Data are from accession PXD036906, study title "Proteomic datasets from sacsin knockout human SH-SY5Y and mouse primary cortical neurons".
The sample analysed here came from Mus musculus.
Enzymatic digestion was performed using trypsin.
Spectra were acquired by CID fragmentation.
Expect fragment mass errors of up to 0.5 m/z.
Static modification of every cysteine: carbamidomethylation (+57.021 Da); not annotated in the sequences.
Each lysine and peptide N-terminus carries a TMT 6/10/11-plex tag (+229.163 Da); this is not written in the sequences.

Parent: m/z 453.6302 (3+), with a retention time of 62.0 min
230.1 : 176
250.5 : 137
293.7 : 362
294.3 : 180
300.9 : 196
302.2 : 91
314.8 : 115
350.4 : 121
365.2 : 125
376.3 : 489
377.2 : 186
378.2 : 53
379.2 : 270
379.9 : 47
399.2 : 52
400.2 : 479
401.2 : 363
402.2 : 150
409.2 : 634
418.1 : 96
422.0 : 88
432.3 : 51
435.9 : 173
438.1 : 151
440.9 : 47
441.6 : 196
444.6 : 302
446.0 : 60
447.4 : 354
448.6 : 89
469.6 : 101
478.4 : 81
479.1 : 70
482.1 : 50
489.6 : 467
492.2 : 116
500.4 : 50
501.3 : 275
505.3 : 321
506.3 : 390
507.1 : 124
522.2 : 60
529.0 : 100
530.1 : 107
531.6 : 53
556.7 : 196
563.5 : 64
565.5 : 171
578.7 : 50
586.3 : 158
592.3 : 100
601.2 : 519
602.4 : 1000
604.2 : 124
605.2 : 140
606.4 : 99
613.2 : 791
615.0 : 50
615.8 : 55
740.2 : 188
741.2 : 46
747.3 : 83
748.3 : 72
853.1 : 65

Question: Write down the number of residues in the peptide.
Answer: 9 amino acid residues.

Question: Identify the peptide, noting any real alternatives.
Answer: AVVSNGIIK (firm)

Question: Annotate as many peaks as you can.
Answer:
b4++: 293.7
y1: 376.3
b6++: 379.2
b2: 400.2
b7++: 435.9
b8++: 492.2
y8++: 530.1
b4: 586.3
y3: 602.4

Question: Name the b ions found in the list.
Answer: b2, b4, b6, b7 and b8.

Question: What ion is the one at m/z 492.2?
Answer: The peak at m/z 492.2 belongs to b8++, i.e. the first 8 residues (AVVSNGII), charge 2+.

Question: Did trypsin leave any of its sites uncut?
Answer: No, none.